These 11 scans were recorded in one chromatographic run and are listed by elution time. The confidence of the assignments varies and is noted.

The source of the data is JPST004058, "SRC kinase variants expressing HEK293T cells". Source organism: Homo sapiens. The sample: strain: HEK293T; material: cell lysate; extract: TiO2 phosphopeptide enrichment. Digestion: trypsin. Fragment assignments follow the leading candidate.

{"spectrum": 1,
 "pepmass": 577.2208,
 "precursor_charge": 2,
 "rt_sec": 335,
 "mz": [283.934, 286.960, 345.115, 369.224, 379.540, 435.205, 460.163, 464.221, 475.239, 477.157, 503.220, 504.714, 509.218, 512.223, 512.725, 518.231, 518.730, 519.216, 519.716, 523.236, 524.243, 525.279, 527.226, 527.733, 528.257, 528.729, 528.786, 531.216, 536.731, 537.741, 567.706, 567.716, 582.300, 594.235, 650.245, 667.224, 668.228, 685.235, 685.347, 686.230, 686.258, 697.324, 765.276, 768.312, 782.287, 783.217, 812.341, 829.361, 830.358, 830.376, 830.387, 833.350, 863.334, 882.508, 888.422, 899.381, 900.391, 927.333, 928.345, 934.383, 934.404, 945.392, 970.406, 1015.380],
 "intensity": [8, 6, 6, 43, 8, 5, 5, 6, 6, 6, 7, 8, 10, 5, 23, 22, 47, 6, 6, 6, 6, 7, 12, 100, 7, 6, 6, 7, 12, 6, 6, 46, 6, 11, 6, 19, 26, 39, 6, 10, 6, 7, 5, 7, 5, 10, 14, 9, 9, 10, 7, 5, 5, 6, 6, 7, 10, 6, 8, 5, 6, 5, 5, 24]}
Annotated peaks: none
Peptide call: unidentified

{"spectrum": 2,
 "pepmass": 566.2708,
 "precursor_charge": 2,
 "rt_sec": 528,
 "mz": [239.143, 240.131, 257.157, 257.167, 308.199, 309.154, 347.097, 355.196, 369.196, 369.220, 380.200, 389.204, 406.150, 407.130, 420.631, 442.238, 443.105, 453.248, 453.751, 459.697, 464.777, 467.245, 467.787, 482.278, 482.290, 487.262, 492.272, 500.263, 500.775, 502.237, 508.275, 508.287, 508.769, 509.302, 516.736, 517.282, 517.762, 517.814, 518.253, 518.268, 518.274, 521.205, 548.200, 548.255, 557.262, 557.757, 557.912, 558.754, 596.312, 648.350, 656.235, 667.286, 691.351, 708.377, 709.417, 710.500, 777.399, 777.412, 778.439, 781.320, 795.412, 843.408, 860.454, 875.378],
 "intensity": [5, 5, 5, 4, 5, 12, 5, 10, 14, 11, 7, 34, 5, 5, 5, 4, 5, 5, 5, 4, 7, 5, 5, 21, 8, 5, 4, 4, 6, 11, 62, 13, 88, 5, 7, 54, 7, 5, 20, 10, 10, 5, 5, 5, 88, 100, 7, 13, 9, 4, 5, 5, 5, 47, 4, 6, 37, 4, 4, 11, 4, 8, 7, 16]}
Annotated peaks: none
Peptide call: none found

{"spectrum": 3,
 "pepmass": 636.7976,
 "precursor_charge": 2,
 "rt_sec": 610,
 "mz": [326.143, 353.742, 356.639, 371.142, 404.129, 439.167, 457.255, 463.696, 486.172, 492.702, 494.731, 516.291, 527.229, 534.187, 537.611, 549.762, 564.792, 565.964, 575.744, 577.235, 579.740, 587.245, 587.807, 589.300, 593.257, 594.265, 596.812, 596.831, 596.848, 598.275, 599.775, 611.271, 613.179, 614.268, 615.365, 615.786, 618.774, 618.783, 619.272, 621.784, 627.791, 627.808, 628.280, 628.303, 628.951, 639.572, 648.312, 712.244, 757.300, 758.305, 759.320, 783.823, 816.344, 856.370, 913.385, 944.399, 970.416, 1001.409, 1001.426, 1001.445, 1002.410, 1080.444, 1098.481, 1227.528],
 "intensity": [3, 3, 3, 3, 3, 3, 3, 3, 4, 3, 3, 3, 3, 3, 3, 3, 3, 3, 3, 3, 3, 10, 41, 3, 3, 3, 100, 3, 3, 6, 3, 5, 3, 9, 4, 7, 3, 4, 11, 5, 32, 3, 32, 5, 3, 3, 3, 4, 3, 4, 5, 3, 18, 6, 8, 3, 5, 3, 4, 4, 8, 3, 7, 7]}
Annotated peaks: none
Peptide call: no confident match

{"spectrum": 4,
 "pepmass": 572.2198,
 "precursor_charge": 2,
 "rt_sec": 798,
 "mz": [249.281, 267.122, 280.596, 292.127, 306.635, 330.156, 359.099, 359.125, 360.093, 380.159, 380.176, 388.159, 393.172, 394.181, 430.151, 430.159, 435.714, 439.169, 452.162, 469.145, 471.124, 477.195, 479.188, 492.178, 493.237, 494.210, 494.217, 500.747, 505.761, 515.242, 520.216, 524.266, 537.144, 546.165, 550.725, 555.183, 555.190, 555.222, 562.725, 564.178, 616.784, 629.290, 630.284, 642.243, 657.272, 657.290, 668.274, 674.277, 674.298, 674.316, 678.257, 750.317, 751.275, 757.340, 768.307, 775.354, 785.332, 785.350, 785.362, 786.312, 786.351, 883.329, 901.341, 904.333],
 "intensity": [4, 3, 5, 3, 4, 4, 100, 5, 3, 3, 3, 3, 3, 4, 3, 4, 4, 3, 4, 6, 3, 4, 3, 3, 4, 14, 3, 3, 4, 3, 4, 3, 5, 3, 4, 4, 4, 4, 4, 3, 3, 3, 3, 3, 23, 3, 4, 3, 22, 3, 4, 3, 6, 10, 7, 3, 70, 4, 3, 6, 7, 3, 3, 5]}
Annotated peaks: none
Peptide call: no reliable match

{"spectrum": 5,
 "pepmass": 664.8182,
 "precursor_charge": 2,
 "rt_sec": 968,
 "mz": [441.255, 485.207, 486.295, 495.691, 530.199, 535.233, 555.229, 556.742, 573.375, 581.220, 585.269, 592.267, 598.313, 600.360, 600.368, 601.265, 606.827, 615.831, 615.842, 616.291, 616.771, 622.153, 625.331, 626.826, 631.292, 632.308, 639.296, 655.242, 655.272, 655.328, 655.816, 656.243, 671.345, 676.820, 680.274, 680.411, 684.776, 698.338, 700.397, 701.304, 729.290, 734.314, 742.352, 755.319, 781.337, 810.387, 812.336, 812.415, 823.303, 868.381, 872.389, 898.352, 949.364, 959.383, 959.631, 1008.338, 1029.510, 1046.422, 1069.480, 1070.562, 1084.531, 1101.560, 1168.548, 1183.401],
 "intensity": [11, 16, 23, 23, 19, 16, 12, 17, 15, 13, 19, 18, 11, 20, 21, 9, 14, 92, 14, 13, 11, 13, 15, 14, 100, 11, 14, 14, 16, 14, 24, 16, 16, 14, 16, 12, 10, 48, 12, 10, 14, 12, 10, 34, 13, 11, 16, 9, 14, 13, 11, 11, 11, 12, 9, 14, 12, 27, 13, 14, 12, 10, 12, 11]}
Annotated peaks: none
Peptide call: unidentified

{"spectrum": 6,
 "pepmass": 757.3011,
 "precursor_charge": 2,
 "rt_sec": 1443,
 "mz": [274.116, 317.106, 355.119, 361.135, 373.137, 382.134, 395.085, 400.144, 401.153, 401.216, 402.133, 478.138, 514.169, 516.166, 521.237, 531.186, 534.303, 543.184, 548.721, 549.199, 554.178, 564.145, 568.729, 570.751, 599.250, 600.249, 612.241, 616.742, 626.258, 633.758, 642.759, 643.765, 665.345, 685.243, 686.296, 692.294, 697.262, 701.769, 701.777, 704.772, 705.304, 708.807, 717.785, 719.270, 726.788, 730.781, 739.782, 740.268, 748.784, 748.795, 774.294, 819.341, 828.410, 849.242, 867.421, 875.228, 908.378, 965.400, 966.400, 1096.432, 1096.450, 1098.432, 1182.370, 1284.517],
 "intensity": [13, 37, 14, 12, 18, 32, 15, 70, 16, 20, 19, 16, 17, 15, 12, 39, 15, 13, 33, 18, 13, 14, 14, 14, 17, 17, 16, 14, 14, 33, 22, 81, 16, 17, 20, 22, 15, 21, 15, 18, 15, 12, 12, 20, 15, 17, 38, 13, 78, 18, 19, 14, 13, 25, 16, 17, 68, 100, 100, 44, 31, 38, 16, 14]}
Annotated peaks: none
Peptide call: no confident match

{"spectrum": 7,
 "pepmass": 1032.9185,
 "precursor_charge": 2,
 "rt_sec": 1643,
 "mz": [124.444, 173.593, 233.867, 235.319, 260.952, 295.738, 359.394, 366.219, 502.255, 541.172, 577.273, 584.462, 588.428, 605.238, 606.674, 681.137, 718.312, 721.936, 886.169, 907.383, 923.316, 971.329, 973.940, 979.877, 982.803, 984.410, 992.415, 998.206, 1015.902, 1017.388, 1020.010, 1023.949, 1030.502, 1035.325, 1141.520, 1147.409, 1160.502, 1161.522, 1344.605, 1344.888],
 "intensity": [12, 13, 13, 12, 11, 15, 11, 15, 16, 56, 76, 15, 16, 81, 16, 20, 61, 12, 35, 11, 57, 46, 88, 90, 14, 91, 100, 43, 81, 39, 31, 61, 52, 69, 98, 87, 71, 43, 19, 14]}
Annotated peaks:
y6 577.27
y10 1030.50
y13 1344.61
b9 1035.33
y11-H2O 1141.52
Peptide call: SSSY[Phospho]SEANEPDLQMANGGK
Probability correct: 0.45
Other contenders: another sequence or form [0.55]

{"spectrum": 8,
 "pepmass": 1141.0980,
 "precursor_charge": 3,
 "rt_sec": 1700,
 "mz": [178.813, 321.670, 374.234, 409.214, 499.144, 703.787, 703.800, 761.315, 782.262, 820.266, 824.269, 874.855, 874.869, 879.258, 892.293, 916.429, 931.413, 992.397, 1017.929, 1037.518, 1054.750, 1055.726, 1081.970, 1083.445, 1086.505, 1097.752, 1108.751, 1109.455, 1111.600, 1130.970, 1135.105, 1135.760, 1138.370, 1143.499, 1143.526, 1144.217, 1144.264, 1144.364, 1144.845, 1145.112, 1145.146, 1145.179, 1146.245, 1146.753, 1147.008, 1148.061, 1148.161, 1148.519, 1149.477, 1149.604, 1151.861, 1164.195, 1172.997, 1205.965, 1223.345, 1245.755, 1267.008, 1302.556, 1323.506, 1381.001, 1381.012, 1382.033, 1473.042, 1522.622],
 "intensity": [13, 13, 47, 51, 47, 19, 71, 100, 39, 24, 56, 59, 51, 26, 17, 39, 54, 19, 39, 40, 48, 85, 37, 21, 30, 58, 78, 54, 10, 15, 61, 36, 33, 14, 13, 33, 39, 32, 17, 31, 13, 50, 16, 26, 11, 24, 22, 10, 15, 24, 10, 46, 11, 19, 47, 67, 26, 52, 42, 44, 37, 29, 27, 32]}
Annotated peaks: none
Peptide call: no reliable match

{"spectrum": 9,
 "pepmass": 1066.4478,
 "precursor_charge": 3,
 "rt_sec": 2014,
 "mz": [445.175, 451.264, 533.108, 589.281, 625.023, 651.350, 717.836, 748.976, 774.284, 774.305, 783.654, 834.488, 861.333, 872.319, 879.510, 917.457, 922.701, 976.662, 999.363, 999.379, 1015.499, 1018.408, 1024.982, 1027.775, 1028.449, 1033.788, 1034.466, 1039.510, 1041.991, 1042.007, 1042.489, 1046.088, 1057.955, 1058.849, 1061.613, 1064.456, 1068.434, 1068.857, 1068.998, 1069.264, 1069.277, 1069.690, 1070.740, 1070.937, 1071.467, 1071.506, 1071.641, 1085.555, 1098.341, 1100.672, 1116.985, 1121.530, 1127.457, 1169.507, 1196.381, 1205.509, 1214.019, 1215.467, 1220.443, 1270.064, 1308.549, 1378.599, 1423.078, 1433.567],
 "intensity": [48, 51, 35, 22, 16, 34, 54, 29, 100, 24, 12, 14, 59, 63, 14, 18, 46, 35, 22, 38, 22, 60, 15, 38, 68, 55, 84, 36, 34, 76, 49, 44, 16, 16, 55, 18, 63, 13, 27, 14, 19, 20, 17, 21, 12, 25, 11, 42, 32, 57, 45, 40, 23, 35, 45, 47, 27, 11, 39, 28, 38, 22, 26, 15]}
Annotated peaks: none
Peptide call: no reliable match

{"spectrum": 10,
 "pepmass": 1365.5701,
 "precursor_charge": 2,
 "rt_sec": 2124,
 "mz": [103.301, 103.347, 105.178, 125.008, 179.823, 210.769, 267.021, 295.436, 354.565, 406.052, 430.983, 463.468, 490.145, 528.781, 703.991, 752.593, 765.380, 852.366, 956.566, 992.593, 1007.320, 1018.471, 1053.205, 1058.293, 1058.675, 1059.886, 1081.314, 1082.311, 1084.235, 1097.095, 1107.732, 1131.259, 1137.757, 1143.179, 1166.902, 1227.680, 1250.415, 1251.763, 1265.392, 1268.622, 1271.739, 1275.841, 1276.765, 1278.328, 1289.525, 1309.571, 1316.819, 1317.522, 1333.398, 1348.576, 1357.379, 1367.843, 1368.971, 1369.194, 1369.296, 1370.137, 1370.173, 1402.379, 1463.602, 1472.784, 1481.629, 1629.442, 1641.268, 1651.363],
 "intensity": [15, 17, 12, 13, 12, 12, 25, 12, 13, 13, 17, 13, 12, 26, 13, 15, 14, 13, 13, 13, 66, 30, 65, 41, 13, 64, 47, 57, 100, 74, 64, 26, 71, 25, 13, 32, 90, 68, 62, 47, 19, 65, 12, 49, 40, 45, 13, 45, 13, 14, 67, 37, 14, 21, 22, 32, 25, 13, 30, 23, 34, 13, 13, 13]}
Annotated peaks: none
Peptide call: unassigned

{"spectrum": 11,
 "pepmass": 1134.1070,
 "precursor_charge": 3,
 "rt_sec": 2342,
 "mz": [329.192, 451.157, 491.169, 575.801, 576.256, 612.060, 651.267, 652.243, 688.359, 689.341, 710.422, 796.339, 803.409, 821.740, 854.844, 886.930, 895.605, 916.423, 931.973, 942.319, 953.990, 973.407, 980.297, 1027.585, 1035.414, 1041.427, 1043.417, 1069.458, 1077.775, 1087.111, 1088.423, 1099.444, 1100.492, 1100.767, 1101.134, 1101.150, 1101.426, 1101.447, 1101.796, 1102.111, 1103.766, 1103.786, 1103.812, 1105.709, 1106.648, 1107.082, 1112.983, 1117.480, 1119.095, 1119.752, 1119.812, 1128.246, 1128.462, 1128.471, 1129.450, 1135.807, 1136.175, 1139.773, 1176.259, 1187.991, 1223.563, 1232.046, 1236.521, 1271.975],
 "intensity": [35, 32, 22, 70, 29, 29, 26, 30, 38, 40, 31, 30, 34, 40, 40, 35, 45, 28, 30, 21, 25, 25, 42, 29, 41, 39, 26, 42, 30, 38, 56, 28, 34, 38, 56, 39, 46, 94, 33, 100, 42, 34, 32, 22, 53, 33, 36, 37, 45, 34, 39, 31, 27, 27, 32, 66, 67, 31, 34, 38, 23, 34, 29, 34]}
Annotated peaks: none
Peptide call: no reliable match